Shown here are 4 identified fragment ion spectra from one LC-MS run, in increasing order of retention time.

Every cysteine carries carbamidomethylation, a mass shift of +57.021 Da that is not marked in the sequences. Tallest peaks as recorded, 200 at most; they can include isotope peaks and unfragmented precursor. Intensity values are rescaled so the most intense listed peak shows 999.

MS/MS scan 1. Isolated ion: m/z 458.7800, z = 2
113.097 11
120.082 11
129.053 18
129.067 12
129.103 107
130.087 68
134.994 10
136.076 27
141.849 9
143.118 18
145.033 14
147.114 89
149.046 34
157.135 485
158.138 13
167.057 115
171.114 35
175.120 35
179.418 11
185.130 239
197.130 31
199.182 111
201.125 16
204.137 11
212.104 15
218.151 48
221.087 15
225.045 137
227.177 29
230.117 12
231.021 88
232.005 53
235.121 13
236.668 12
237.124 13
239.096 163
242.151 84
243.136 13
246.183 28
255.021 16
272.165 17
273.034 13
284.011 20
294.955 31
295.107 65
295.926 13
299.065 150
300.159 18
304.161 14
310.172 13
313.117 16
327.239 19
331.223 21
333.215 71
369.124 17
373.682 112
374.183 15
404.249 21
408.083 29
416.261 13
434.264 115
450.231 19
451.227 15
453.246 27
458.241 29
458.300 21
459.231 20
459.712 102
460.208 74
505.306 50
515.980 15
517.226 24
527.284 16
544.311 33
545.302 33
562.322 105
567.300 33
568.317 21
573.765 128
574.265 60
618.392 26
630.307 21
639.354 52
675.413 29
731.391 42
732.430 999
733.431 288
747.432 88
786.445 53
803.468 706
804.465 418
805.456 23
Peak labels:
| m/z | ion |
|---|---|
| 129.067 | internal AG |
| 129.103 | y1-H2O |
| 130.087 | y1-NH3 |
| 143.118 | internal GL-CO |
| 147.114 | y1 |
| 157.135 | a2 |
| 158.138 | a2 iso1 |
| 171.114 | internal GL |
| 185.130 | b2 |
| 212.104 | internal QT-H2O |
| 230.117 | internal QT |
| 242.151 | b3 |
| 246.183 | y2 |
| 333.215 | y3 |
| 434.264 | y4 |
| 544.311 | y5-H2O |
| 545.302 | y5-NH3 |
| 562.322 | y5 |
| 675.413 | y6 |
| 732.430 | y7 |
| 733.431 | y7 iso1 |
| 786.445 | y8-NH3 |
| 803.468 | y8 |
| 804.465 | y8 iso1 |
ID: IAGLQTSVK
Match confidence: very high
Other candidates: nothing close
Modifications: none | Taxon: Homo sapiens

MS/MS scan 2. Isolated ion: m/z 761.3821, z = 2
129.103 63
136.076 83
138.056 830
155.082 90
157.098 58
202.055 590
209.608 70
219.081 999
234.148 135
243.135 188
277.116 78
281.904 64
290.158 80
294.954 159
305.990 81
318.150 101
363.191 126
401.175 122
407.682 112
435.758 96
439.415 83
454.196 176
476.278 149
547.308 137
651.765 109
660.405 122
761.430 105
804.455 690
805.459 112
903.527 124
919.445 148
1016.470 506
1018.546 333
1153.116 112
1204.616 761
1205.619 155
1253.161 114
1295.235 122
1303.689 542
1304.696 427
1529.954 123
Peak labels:
| m/z | ion |
|---|---|
| 129.103 | y1-H2O |
| 155.082 | b2-CH4SO |
| 157.098 | internal VG |
| 219.081 | b2 |
| 234.148 | y2 |
| 243.135 | internal LE |
| 290.158 | a3 |
| 318.150 | b3 |
| 363.191 | y3 |
| 476.278 | y4 |
| 547.308 | y5 |
| 660.405 | y6 |
| 804.455 | y8 |
| 805.459 | y8 iso1 |
| 903.527 | y9 |
| 1018.546 | y10 |
| 1204.616 | y12 |
| 1205.619 | y12 iso1 |
| 1303.689 | y13 |
| 1304.696 | y13 iso1 |
ID: AM[+15.9949]VGEDVGSLALESK
Match confidence: very high
Other candidates: nothing close
Modifications: oxidation on M2 | Taxon: Homo sapiens

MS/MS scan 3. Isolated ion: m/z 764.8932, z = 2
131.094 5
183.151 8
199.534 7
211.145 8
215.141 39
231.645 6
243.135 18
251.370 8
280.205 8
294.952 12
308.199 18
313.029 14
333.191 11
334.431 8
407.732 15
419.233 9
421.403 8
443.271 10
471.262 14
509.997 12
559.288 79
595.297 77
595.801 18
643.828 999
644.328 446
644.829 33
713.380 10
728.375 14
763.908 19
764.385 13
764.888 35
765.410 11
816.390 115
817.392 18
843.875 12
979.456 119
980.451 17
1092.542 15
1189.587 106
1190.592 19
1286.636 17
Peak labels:
| m/z | ion |
|---|---|
| 183.151 | internal LP-CO |
| 211.145 | internal LP |
| 215.141 | a2 |
| 243.135 | b2 |
| 308.199 | internal LPP |
| 333.191 | y3 |
| 419.233 | b4-H2O |
| 471.262 | internal PPLY |
| 559.288 | y5 |
| 595.297 | y11²⁺ |
| 595.801 | y11²⁺ iso1 |
| 643.828 | y12²⁺ |
| 644.328 | y12²⁺ iso1 |
| 644.829 | y12²⁺ iso2 |
| 713.380 | b6 |
| 764.888 | parent²⁺ |
| 816.390 | y8 |
| 817.392 | y8 iso1 |
| 979.456 | y9 |
| 980.451 | y9 iso1 |
| 1092.542 | y10 |
| 1189.587 | y11 |
| 1190.592 | y11 iso1 |
| 1286.636 | y12 |
ID: ELPPLYGAEPEASR
Match confidence: very high
Other candidates: nothing close
Modifications: none | Taxon: Homo sapiens

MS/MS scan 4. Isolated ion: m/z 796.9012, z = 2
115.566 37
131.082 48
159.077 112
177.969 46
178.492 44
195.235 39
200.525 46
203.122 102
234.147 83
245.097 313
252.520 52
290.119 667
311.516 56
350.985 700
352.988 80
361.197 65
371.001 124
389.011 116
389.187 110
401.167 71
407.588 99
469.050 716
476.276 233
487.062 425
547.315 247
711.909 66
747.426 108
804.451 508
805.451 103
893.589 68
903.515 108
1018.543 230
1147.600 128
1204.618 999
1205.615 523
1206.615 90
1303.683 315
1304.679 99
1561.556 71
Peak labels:
| m/z | ion |
|---|---|
| 131.082 | a2 |
| 159.077 | b2 |
| 234.147 | y2 |
| 290.119 | b3 |
| 389.187 | b4 |
| 401.167 | internal VGED |
| 476.276 | y4 |
| 547.315 | y5 |
| 747.426 | y7 |
| 804.451 | y8 |
| 805.451 | y8 iso1 |
| 903.515 | y9 |
| 1018.543 | y10 |
| 1147.600 | y11 |
| 1204.618 | y12 |
| 1205.615 | y12 iso1 |
| 1206.615 | y12 iso2 |
| 1303.683 | y13 |
| 1304.679 | y13 iso1 |
ID: SAMVGEDVGSLALESK
Match confidence: very high
Other candidates: nothing close
Modifications: none | Taxon: Homo sapiens

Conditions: In terms of species, the sample is from Homo sapiens. Note that fragmentation was by HCD.